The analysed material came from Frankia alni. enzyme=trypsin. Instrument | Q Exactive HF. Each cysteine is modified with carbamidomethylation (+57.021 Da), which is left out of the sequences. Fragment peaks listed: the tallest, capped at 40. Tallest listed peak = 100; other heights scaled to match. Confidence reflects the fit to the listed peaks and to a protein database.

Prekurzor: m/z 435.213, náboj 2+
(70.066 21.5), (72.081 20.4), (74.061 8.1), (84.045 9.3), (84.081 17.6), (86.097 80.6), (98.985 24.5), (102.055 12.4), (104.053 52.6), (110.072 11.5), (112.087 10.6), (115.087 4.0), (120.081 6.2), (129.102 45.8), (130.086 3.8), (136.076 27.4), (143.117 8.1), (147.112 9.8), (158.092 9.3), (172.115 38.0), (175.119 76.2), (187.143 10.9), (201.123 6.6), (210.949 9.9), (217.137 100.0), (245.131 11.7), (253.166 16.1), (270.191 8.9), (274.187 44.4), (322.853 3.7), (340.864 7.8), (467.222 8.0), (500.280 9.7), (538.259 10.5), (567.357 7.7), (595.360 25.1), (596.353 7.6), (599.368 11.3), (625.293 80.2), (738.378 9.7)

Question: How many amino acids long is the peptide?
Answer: It has 7 residues.

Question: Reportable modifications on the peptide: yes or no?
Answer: No, there is none to report.

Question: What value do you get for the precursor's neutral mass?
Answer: 868.411 Da, the result of (m/z minus 1.00728) times 2.

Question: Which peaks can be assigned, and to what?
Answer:
175.119,y1 +R
467.222,y3 +YE
538.259,y4 +A
625.293,y5 +S
738.378,y6 +L
245.131,b2 +ML
158.092,y1-NH3
217.137,a2
201.123,LS internal
84.045,imm(E-H2O)
86.097,imm(L/I)
102.055,imm(E)
104.053,imm(M)
112.087,imm(R-NH3)
136.076,imm(Y)

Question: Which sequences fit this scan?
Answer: MLSAYER (almost certain)

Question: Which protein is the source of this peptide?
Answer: Ribose/galactose isomerase (FRAAL1862, Q0RPL9), residues 119 to 125.